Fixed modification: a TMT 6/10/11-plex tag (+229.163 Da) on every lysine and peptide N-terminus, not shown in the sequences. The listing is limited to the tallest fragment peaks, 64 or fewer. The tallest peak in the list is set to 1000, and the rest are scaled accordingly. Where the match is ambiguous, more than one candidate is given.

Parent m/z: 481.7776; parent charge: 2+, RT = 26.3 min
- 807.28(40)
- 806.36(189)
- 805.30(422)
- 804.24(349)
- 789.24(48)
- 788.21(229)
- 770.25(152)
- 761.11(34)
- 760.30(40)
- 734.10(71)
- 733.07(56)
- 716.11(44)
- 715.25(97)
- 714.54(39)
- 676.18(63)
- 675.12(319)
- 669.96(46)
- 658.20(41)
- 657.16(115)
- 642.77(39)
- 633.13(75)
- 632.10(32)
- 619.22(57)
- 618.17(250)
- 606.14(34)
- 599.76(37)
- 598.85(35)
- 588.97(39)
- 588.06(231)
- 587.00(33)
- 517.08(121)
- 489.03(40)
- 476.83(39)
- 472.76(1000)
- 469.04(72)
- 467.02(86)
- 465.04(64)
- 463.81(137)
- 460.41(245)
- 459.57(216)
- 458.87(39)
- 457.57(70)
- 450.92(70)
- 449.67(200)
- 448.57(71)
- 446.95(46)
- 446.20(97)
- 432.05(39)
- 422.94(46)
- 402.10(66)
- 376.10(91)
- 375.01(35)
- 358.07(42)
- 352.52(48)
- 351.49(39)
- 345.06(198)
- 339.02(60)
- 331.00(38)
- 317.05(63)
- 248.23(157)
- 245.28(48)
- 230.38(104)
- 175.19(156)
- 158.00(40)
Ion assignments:
375.01: y3+ +SLR
618.17: y6+ +TAA
345.06: b1+ +D
588.06: b4+ +TAA
675.12: b5+ +S
788.21: b6+ +L
158.00: y1-NH3+
358.07: y3-NH3+
657.16: b5-H2O+
770.25: b6-H2O+
317.05: a1+
489.03: a3+
446.20: b2+ or y4+
517.08: b3+ or y5+
472.76: precursor-H2O++
588.97: b4+ M+1
619.22: y6+ M+1
658.20: b5-H2O+ M+1
676.18: b5+ M+1
789.24: b6+ M+1
Best match: DTAASLR
Est. probability: 98%
Molecular formula: C37[13C]4H72N11[15N]O14 | Monoisotopic mass: 961.5395 Da | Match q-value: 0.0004 | Taxon: Homo sapiens | Stretches of unproven order: T2-A4

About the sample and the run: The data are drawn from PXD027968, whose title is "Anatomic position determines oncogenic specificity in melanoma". Biological source: Homo sapiens. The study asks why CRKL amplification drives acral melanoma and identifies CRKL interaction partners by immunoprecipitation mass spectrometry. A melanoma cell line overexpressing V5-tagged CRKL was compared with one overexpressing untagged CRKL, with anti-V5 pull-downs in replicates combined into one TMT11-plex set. The sample: strain: WM3918; material: melanoma cells; genotype: CRKL overexpression; extract: anti-V5 immunoprecipitation; multiplexed groups: V5-tagged CRKL bait (6 replicates) and untagged CRKL control (5 replicates). Digestion enzyme: trypsin. Spectra from Orbitrap Fusion Lumos, fragmentation method CID. Fragments were measured at unit resolution, so match them within 0.5 m/z.